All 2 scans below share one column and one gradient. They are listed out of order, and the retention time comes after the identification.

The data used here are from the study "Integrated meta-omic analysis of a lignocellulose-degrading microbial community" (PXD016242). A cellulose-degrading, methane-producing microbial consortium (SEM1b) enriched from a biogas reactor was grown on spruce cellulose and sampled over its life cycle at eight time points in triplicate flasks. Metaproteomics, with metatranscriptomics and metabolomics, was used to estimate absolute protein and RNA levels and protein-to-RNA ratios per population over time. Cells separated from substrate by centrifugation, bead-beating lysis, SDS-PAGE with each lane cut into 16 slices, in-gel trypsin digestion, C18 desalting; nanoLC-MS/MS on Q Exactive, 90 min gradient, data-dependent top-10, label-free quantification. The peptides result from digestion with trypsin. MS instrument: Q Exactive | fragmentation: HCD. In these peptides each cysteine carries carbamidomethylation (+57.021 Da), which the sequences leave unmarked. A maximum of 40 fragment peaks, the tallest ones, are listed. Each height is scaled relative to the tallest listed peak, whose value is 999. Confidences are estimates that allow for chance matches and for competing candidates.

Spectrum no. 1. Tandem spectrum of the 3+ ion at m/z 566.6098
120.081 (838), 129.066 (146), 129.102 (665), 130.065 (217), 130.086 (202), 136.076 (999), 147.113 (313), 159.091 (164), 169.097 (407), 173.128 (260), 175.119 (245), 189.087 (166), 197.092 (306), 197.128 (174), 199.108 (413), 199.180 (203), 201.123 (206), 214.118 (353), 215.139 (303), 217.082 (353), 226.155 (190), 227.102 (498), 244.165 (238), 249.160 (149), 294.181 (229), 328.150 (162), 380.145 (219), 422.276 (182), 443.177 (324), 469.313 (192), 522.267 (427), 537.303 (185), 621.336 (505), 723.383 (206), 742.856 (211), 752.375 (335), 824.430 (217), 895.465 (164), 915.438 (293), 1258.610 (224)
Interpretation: VNPETDFATWDKFK
Posterior probability: 99%
Peak annotations:
120.081 838 imm(F)
129.066 146 unknown
129.102 665 y1-H2O
130.065 217 unknown
130.086 202 y1-NH3
136.076 999 unknown
147.113 313 y1
159.091 164 imm(W)
169.097 407 unknown
173.128 260 unknown
175.119 245 unknown
189.087 166 unknown
197.092 306 b2-NH3
197.128 174 unknown
199.108 413 unknown
199.180 203 unknown
201.123 206 unknown
214.118 353 b2
215.139 303 unknown
217.082 353 unknown
226.155 190 unknown
227.102 498 unknown
244.165 238 unknown
249.160 149 unknown
294.181 229 y2
328.150 162 int. PET
380.145 219 unknown
422.276 182 y3
443.177 324 int. PETD
469.313 192 unknown
522.267 427 unknown
537.303 185 y4
621.336 505 unknown
723.383 206 y5
742.856 211 y12 2+
752.375 335 unknown
824.430 217 y6
895.465 164 y7
915.438 293 unknown
1258.610 224 y10
Eluted at 26.9 min

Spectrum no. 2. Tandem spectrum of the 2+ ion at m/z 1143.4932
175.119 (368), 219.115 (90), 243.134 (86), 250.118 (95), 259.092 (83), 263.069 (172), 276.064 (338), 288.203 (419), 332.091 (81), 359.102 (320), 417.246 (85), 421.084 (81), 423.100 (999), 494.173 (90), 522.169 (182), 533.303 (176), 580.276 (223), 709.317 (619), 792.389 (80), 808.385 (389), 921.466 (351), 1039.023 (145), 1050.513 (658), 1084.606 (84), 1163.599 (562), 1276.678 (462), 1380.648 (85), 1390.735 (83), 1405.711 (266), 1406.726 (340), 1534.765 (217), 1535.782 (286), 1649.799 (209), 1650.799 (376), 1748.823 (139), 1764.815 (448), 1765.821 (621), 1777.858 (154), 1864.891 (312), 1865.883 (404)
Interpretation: CDM(+15.99)VDDEELLELVEM(+31.99)EIR
Posterior probability: 90%
Peak annotations:
175.119 368 y1
219.115 90 unknown
243.134 86 int. EL
250.118 95 unknown
259.092 83 int. EE
263.069 172 int. DM(+15.99)
276.064 338 b2
288.203 419 y2
332.091 81 unknown
359.102 320 b3-CH4SO
417.246 85 y3
421.084 81 unknown
423.100 999 b3
494.173 90 a4
522.169 182 b4
533.303 176 unknown
580.276 223 y4
709.317 619 y5
792.389 80 unknown
808.385 389 y6
921.466 351 y7
1039.023 145 unknown
1050.513 658 y8
1084.606 84 unknown
1163.599 562 y9
1276.678 462 y10
1380.648 85 unknown
1390.735 83 unknown
1405.711 266 y11
1406.726 340 y11 M+1
1534.765 217 y12
1535.782 286 unknown
1649.799 209 y13
1650.799 376 y13 M+1
1748.823 139 unknown
1764.815 448 y14
1765.821 621 y14 M+1
1777.858 154 unknown
1864.891 312 unknown
1865.883 404 unknown
Eluted at 63.1 min